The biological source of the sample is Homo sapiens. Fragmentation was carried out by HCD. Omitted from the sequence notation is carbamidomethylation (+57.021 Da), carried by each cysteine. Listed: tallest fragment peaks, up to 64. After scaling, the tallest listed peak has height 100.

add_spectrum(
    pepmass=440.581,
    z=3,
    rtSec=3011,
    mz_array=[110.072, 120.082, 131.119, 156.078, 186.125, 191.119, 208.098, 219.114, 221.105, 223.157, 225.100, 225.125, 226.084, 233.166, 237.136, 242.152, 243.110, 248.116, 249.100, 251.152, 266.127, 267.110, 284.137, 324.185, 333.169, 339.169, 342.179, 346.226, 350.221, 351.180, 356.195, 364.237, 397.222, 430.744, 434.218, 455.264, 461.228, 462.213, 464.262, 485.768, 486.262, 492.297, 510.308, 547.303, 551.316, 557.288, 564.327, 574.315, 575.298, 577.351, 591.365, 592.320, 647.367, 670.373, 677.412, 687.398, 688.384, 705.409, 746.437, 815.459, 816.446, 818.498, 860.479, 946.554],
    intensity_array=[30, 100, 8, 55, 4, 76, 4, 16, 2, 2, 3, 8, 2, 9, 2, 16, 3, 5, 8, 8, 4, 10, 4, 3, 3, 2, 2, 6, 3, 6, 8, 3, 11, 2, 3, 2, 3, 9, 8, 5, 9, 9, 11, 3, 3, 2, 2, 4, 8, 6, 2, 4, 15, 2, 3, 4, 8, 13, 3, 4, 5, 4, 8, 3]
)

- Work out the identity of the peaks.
  110.072,Imm-H
120.082,Imm-F
156.078,y1
191.119,a2
219.114,b2
223.157,internal-HL-CO
237.136,internal-VH
242.152,internal-LQ
243.110,internal-QN
251.152,internal-HL
266.127,y2-H2O
267.110,y2-NH3
284.137,y2
324.185,y5 2+
342.179,internal-QNV
350.221,internal-VHL
351.180,internal-NVH
356.195,internal-LQN
364.237,internal-HLL
397.222,y3
430.744,y7 2+
455.264,internal-LQNV
464.262,internal-NVHL
486.262,y8-NH3 2+
492.297,y4-H2O
510.308,y4
551.316,y9 2+
647.367,y5
746.437,y6
860.479,y7

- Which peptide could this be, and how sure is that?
  AFLQNVHLLQH
Estimated probability: 0.99
Next best: none close